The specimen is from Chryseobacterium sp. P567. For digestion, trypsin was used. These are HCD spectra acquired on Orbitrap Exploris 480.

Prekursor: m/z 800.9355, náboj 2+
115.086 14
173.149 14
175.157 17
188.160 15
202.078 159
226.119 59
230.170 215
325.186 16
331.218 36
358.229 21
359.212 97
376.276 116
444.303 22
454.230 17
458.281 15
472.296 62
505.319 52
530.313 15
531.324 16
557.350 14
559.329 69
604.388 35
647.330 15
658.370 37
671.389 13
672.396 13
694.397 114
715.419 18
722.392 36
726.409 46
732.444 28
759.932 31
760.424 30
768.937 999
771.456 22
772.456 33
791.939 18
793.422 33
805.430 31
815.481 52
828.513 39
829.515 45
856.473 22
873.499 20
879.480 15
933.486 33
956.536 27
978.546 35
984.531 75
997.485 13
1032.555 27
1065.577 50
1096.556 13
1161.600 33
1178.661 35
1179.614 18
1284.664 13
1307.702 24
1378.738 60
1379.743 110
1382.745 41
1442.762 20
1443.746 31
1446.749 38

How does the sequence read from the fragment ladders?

A neutral mass of 1599.856 Da follows from the precursor at m/z 800.9355 with charge 2+.

In the y series, reading runs from the C-terminus and begins at water plus a proton (19.018):
y1 376.276: +357.258 = K(+229.16)
y2 505.319: +129.043 = E
y3 604.388: +99.069 = V
y4 732.444: +128.056 = Q
y5 879.480: +147.036 = M(+15.99)
Delta (MH+ - last y): 721.38 = an unresolved gap

b ladder from the N-terminus, baseline proton = 1.007:
b1 359.212: +358.205 = E with the terminal +229.16
b2 472.296: +113.084 = L/I
b3 559.329: +87.033 = S
b4 722.392: +163.063 = Y
b6 997.485: +275.093 = a gap (could be M(+15.99) + Q, in either order)
b7 1096.556: +99.071 = V
Gap from the last b ion to MH+ - H2O: 486.30 = a gap (could be E + K(+229.16), in either order)

So the match is (+229.16)-ELSYM(+15.99)QVEK(+229.16), and its mass works out to 1599.858 Da. The mass differences alone cannot distinguish L from I.

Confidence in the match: confident
Ions assigned:
* 230.170 = tag ion
* 331.218 = a1
* 359.212 = b1
* 376.276 = y1
* 444.303 = a2
* 472.296 = b2
* 505.319 = y2
* 559.329 = b3
* 604.388 = y3
* 694.397 = a4
* 715.419 = y4-NH3
* 722.392 = b4
* 732.444 = y4
* 768.937 = prec-CH4SO++
* 805.430 = b5-CH4SO
* 815.481 = y5-CH4SO
* 879.480 = y5
* 933.486 = b6-CH4SO
* 978.546 = y6-CH4SO
* 997.485 = b6
* 1032.555 = b7-CH4SO
* 1065.577 = y7-CH4SO
* 1096.556 = b7
* 1161.600 = b8-CH4SO
* 1178.661 = y8-CH4SO